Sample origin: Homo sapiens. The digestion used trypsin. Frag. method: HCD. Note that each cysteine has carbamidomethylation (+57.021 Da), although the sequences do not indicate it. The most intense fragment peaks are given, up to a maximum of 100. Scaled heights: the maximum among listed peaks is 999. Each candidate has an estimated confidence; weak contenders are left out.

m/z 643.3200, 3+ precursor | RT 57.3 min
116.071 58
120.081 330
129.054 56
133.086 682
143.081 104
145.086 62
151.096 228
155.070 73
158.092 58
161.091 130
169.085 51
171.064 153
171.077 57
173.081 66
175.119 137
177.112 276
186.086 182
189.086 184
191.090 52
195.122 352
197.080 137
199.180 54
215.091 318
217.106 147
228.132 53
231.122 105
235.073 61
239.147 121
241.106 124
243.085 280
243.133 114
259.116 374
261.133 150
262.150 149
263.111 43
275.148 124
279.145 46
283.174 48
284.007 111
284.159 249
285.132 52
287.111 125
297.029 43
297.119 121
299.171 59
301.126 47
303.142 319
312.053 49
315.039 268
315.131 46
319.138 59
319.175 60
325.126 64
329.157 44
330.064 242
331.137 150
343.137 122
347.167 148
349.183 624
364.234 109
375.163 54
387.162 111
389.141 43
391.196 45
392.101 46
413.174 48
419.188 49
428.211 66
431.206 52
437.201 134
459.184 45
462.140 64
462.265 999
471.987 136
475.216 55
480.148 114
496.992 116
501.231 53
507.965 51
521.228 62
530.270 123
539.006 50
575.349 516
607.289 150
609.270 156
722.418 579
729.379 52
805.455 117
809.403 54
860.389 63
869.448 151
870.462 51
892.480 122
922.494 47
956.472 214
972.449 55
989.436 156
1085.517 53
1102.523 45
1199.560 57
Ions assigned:
ion	m/z
imm F	120.081
y1-NH3	158.092
a2	161.091
b2-H2O	171.077
y1	175.119
b2	189.086
y2	262.150
b3-H2O	284.159
internal EGQ-H2O	297.119
internal GQL	299.171
internal EGQ	315.131
y3	349.183
internal LEGQ	428.211
b4	431.206
y4	462.265
y5	575.349
y6	722.418
b7	729.379
y7-CH4SO	805.455
y7	869.448
y8-CH4SO	892.480
y8	956.472
b9	972.449
y9	1085.517
y10	1199.560
Likeliest peptide: STLEGQLNESM(+15.99)FLLSSR - 0.99
Monoisotopic mass: 1926.9357 Da
Precursor mass error: +1.3 ppm
Taxon: Homo sapiens
Measured neutral mass: 1926.938 Da